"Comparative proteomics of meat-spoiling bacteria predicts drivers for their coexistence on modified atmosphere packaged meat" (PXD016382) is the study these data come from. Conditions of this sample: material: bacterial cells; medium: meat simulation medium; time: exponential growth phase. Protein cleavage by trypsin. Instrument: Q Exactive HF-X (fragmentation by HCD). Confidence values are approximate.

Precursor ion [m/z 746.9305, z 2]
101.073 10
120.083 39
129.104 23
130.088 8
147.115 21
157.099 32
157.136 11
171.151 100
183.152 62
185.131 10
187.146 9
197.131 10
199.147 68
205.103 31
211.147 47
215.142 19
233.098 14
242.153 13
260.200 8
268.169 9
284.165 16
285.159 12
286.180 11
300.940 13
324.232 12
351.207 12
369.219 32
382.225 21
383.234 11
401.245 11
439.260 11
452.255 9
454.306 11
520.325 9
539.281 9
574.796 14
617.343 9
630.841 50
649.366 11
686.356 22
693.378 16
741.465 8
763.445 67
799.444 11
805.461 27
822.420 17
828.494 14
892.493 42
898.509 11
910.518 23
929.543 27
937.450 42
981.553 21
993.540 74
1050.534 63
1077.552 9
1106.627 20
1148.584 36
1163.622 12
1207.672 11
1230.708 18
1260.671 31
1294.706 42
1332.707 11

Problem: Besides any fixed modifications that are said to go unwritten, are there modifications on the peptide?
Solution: Yes. On the peptide: oxidation on M11.

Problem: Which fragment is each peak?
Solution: y(1) +K at 147.12; y(2) +L at 260.20; y(4) +M(ox)L at 520.33; y(5) +E at 649.37; y(7) +GV at 805.46; y(8) +S at 892.49; y(9) +T at 993.54; y(10) +L at 1106.63; y(11) +T at 1207.67; y(12) +S at 1294.71; b(2) +VV at 199.15; b(3) +S at 286.18; y(1)-H2O at 129.10; y(1)-NH3 at 130.09; y(7)-CH4SO at 741.47; y(8)-CH4SO at 828.49; y(9)-CH4SO at 929.54; y(12)-CH4SO at 1230.71; b(3)-H2O at 268.17; b(4)-H2O at 369.22; a(2) at 171.15; internal VSTL at 401.25

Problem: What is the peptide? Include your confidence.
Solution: VVSTLTSGVEM(ox)LLK
Conf.: 99%
Alternative assignments: none close

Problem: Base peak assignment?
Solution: m/z 171.151 = a(2); the first 2 residues (VV), charge 1+, minus CO.